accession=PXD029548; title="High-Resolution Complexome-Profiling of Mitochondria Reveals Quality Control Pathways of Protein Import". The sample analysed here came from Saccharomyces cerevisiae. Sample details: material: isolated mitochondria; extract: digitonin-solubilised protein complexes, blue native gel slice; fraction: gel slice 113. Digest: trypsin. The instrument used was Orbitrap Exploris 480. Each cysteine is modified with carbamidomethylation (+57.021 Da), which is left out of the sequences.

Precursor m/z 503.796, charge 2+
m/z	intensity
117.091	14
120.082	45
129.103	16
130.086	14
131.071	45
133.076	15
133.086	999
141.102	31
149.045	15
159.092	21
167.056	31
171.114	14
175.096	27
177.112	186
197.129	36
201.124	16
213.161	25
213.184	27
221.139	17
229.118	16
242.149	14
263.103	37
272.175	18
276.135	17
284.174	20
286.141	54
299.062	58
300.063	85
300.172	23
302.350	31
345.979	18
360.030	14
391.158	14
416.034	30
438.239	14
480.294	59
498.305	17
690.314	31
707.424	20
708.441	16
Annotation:
129.103,y1-H2O
130.086,y1-NH3
159.092,immonium W
272.175,a2
284.174,y2
300.172,b2
480.294,y4
707.424,y6
Top hit: IWNIPVHK (prob. 0.90)
Molecular formula: C49H75N13O10
Calculated mass: 1005.5760 Da
Matched intensity: 9%
Bond coverage: 3 of 7
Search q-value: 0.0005
Taxon: Saccharomyces cerevisiae
Precursor neutral mass: 1005.577 Da
Residues whose order the peaks leave open: I1-W2, N3-I4, P5-V6, H7-K8